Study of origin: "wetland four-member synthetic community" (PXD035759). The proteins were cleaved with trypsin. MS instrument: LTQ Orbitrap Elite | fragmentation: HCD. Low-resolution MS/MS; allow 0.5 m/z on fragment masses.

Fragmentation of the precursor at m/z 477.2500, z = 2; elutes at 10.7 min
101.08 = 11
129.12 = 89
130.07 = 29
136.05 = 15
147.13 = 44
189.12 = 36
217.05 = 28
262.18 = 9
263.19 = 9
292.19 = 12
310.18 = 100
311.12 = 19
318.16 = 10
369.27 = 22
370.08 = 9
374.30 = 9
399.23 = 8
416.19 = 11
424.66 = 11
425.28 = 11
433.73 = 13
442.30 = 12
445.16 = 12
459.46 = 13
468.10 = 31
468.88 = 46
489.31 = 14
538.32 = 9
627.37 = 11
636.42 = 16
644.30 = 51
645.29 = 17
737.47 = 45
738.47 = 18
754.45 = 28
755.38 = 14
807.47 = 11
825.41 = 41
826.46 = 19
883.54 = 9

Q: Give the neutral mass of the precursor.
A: With 1.00728 as the proton mass, (m/z − 1.00728) × 2 = 952.485 Da.

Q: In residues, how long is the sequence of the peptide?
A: Residues: 8.

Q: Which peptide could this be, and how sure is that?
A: KATDIDYK, probability 98%

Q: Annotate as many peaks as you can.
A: 147.13 is y1, 310.18 is y2, 425.28 is y3, 538.32 is y4, 754.45 is y6, 825.41 is y7, 416.19 is b4, 644.30 is b6, 807.47 is b7, 129.12 is y1-H2O, 292.19 is y2-H2O, 399.23 is b4-NH3, 627.37 is b6-NH3, 101.08 is a1, 468.10 is parent-H2O++, 136.05 is Imm-Y, 645.29 is b6 13C, 755.38 is y6 13C, 826.46 is y7 13C

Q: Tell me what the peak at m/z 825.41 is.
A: The ion observed at m/z 825.41 is y7. It represents the last 7 residues (ATDIDYK), charge 1+.

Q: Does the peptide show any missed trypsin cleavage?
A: Yes; the enzyme missed 1, after K1.